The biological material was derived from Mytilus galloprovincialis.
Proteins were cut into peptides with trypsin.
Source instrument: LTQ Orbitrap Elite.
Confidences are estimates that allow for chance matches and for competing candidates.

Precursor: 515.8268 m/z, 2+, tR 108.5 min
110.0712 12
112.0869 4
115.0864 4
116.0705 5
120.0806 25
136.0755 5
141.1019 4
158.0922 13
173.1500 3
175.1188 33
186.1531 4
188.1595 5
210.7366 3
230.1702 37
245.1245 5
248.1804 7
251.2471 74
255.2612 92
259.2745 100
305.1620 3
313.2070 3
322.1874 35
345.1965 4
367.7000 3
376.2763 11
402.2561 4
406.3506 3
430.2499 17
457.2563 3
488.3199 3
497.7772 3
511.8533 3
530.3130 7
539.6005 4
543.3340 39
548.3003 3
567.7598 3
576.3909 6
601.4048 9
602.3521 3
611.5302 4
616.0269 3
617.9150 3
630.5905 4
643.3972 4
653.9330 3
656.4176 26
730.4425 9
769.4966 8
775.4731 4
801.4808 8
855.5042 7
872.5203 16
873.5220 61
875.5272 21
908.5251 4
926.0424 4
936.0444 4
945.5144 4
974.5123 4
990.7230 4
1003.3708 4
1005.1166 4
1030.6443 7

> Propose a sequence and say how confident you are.
1. (tmt)-AELLLSR - 0.95

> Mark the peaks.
[(112.0869, "immonium R-NH3"), (158.0922, "y1-NH3+"), (175.1188, "y1+"), (230.1702, "cleaved tag"), (245.1245, "y2-NH3+"), (402.2561, "a2+"), (430.2499, "b2+"), (488.3199, "y4+"), (543.3340, "b3+"), (601.4048, "y5+"), (656.4176, "b4+"), (730.4425, "y6+"), (769.4966, "b5+"), (1030.6443, "prec+")]

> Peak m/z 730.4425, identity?
m/z 730.4425 represents y6+, namely the last 6 residues (ELLLSR), charge 1+.